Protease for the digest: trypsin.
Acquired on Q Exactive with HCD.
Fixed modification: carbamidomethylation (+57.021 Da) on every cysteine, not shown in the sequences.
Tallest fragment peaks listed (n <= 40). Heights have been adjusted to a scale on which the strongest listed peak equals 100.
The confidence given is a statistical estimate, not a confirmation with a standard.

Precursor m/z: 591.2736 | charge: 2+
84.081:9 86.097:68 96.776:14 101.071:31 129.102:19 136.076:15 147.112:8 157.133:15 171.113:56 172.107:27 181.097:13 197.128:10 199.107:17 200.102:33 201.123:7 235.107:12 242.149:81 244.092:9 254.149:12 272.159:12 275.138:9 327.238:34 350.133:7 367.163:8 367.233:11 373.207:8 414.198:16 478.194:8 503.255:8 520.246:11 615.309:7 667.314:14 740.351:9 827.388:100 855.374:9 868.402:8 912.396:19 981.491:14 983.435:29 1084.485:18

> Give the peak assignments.
520.25 y5, 667.31 y6, 855.37 y8, 912.40 y9, 983.44 y10, 1084.49 y11, 199.11 b2, 181.10 b2-H2O, 171.11 a2, 242.15 a3

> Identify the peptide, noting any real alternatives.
{"PTAGGMFGSNSR": "99%"}